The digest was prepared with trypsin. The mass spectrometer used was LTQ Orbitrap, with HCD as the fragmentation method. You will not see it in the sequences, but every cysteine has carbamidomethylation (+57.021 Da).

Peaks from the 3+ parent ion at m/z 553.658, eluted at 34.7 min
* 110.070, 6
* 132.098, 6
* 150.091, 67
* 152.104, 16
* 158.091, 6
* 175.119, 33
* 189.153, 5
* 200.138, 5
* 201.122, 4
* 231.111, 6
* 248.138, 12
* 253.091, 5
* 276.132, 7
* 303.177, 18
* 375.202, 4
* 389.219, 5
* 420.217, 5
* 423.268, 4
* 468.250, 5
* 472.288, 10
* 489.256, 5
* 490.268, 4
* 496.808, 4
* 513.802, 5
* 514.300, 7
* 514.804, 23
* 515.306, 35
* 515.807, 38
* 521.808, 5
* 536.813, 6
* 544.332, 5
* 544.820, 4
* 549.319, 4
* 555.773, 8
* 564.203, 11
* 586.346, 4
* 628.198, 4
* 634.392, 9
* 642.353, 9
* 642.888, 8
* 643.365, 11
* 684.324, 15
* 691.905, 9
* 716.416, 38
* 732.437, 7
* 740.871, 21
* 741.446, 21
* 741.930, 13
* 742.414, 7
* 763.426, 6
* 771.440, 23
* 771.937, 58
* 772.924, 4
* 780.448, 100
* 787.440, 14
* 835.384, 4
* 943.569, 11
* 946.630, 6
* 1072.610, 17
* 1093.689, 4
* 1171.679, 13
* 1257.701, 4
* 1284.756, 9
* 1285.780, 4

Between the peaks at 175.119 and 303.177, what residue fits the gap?
The gap equals 128.058 and corresponds to glutamine (Q), which has a residue mass of 128.059.

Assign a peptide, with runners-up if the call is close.
[+28.0313]-AQFLVEK[+28.0313]AK[+28.0313]QEQR (0.90)

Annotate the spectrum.
175.12 (y1) | 303.18 (y2) | 716.42 (y5) | 787.44 (y6) | 1072.61 (y8) | 536.81 (y8++) | 1171.68 (y9) | 586.35 (y9++) | 1284.76 (y10) | 642.89 (y10++) | 780.45 (y12++) | 375.20 (b3) | 943.57 (b8) | 472.29 (b8++) | 158.09 (y1-NH3) | 771.44 (y12-H2O++) | 771.94 (y12-NH3++) | 200.14 (a2) | 248.14 (internal QF-CO) | 276.13 (internal QF) | 389.22 (internal QFL)